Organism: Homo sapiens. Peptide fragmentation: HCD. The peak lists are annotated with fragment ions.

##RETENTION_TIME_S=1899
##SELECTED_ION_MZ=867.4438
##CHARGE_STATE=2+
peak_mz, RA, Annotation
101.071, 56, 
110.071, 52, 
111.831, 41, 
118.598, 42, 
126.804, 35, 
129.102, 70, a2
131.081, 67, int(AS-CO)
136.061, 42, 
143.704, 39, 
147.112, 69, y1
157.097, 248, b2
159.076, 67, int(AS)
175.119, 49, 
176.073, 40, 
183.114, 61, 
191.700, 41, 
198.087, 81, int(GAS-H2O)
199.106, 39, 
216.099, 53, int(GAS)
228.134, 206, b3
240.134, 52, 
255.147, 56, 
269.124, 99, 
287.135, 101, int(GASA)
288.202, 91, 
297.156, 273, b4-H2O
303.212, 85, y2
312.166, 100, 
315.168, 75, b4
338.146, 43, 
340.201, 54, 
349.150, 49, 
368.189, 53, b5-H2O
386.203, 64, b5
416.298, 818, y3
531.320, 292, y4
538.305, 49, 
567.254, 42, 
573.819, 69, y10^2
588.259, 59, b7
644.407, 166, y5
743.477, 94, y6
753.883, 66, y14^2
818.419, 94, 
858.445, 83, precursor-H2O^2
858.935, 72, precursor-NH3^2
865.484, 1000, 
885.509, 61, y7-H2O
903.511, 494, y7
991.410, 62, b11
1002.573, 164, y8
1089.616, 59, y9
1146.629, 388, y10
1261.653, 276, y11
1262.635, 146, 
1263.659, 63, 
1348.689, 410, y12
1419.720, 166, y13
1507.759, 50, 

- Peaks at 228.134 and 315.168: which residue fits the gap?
  Delta = 87.034; match: serine (S) (residue mass 87.032).

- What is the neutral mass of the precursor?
  From (m/z − 1.00728) × 2 we get 1732.873 Da.

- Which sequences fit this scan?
  VGASASDGSVC(+57.02)VLDLRK
Assignment confidence: 99%
Could also be: none

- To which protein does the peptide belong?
  F-box-like/WD repeat-containing protein TBL1XR1 (TBL1XR1, Q9BZK7), residues 498 to 514; number of other genes with the same peptide: 1.

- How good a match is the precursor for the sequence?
  Calculated m/z 867.4462 implies an error of -2.7 ppm.

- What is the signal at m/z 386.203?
  The ion observed at m/z 386.203 is b5. It represents the first 5 residues (VGASA), charge 1+.

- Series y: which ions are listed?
  y1, y2, y3, y4, y5, y6, y7, y8, y9, y10, y11, y12, y13 and y14.